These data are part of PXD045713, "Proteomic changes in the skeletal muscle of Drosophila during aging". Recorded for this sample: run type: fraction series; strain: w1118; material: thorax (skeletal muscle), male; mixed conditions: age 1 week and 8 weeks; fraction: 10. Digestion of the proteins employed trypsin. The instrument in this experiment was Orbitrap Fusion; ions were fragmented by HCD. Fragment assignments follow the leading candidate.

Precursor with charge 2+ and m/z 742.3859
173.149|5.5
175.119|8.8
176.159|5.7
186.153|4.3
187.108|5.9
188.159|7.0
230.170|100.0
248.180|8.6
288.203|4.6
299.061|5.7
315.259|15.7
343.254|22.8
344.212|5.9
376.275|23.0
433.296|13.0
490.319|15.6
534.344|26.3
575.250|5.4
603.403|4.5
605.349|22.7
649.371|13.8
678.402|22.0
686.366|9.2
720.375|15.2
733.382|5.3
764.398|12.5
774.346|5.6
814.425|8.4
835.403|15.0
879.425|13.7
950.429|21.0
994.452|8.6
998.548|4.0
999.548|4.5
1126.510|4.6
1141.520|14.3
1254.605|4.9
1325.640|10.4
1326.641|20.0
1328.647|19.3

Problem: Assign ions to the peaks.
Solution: 376.28 is y1, 433.30 is y2, 534.34 is y3, 649.37 is y4, 764.40 is y5, 879.43 is y6, 994.45 is y7, 1141.52 is y8, 343.25 is b1, 490.32 is b2, 605.35 is b3, 720.38 is b4, 835.40 is b5, 950.43 is b6, 315.26 is a1, 733.38 is p-H2O²⁺, 230.17 is whole tag

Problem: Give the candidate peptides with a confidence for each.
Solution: [+229.1629]-LFDDDDTGK[+229.1629]
Probability correct: 0.99

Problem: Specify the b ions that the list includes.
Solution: b1, b2, b3, b4, b5 and b6.

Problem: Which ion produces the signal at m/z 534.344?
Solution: m/z 534.344 is identified as y3, representing the last 3 residues (TGK), charge 1+.